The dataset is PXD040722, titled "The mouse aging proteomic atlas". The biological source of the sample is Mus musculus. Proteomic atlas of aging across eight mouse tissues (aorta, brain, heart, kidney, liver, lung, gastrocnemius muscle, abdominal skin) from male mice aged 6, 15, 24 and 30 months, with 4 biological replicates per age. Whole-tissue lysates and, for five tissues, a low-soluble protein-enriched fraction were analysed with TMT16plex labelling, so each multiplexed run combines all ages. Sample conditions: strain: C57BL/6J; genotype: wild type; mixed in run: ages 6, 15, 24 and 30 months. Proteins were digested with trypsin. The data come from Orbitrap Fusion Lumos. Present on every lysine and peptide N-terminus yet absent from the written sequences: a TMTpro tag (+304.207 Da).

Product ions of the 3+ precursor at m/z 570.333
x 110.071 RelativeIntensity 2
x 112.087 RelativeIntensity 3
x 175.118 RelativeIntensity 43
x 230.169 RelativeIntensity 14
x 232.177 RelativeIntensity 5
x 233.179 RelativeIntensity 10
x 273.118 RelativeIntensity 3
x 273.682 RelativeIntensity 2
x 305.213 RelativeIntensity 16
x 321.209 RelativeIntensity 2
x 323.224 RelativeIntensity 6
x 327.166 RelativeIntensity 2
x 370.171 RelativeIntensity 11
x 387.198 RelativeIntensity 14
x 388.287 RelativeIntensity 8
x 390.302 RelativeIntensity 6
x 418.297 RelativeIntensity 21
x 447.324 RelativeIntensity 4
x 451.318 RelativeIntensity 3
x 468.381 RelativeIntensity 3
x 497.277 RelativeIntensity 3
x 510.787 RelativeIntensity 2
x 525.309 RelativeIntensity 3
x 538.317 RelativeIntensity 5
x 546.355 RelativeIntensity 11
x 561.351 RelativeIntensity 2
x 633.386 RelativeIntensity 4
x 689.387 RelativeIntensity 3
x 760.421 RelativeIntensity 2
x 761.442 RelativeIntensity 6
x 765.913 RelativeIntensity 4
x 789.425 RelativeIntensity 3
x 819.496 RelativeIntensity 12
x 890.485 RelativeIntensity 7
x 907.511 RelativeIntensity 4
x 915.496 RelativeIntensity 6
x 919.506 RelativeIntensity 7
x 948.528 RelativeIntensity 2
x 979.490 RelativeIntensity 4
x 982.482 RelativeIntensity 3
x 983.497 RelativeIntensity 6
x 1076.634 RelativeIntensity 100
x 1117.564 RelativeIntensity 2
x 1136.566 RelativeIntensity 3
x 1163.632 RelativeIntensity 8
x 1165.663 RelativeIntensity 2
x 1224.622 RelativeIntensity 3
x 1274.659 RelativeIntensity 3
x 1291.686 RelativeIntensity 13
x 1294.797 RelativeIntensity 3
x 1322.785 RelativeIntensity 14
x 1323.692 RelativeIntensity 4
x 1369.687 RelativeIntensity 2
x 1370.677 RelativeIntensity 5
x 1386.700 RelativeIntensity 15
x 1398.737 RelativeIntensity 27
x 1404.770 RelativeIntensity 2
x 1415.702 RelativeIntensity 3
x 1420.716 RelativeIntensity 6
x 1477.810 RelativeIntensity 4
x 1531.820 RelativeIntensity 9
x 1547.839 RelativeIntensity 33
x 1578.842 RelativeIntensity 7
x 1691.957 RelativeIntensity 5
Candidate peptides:
1. IQSQEKPDR (99%)
Mods: only the fixed ones; Formula: C61[13C]14H127N17[15N]4O23; Calculated mass: 1707.9765 Da; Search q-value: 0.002; Protein match: Aspartate--tRNA ligase, cytoplasmic (Dars1, Q922B2); Residues: 35-43; Taxon: Mus musculus; Specificity: one end was not made by the enzyme
Ion assignments: 175.118 (y1), 418.297 (b1), 305.213 (whole tag), 1322.785 (b6), 387.198 (y3), 1291.686 (y8), 819.496 (y4), 546.355 (b2), 370.171 (y3-NH3), 1163.632 (y7), 890.485 (b5), 390.302 (a1), 761.442 (b4), 633.386 (b3), 273.118 (y2-NH3), 112.087 (imm(R-NH3)), 1294.797 (a6), 1274.659 (y8-NH3)